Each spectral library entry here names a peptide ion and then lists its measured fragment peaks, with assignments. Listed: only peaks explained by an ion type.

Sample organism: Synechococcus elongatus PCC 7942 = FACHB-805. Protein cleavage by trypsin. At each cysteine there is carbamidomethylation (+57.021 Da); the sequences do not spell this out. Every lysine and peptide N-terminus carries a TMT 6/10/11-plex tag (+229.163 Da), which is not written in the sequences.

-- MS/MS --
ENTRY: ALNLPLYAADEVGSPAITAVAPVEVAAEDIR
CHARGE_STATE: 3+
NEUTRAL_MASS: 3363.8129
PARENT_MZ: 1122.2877
m/z|Int.|Ion
136.076|0.545|immonium Y
141.102|0.140|internal PA-CO
169.097|0.423|internal PA
175.119|0.249|y1
230.170|0.238|tag ion
245.077|0.153|internal DE
282.182|0.175|internal PAI
288.203|1.000|y2
326.171|0.114|internal PVE
414.292|0.109|b2
421.172|0.117|internal YAAD
528.335|0.421|b3
613.424|0.155|a4
631.309|0.111|internal PLYAAD
641.419|0.960|b4
773.415|0.117|y7
851.555|0.792|b6
1014.619|0.402|b7
1085.656|0.333|b8
1098.580|0.861|y10
1156.694|0.184|b9
1169.617|0.636|y11
1268.686|0.395|y12
1271.721|0.208|b10
1339.723|0.244|y13
1400.765|0.238|b11
1440.770|0.437|y14
1499.833|0.147|b12
1553.857|0.100|y15
1625.878|0.127|b14-H2O
1643.886|0.166|b14
1721.945|0.313|y17
1866.001|0.106|y19
Conf.: fairly confident